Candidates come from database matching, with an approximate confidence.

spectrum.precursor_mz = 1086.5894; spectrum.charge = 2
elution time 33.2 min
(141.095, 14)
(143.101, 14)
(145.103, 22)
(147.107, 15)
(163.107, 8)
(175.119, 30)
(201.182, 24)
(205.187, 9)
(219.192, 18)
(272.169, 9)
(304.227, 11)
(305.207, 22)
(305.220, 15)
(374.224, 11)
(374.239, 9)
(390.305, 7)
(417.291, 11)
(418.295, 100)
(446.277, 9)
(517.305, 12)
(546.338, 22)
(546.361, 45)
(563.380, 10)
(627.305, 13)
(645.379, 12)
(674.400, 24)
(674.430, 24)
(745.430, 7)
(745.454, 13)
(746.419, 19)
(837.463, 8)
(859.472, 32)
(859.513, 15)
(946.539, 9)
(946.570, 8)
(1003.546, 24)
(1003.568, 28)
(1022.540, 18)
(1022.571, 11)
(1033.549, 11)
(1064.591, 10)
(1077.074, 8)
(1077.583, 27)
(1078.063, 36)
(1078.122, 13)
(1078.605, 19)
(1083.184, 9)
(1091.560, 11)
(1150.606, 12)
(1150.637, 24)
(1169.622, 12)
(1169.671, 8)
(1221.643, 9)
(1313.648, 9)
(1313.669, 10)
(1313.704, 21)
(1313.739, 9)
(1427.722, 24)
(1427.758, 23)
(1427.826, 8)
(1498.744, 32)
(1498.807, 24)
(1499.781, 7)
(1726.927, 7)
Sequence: [iTRAQ8plex]-IQQANYFGSLTQASAIR
Confidence: near certain, 99%
Molecular formula: C89[13C]7H154N27[15N]O29
Error: +0.0 ppm
Share of listed intensity explained: 44%
Neutral mass: 2171.164 Da
Assignments:
175.119  y1
390.305  a1
418.295  b1
446.277  y4
517.305  y5
546.361  b2
645.379  y6
745.454  b4
746.419  y7
859.513  y8
946.539  y9
1003.546  y10
1022.571  b6
1077.583  parent-H2O^2+
1078.063  parent-NH3^2+
1150.637  y11
1169.622  b7
1313.669  b9
1427.722  y13
1498.744  y14
1726.927  b13

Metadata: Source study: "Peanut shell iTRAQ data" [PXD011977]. The sample is from Arachis hypogaea. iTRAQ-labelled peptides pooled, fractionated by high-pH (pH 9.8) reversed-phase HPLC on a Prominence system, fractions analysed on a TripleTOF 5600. Conditions of this sample: run type: fraction series; material: shell; extract: high-pH reversed-phase peptide fraction; itraq channels: mixed treatment conditions. Enzyme: trypsin. The instrument used was TripleTOF 5600.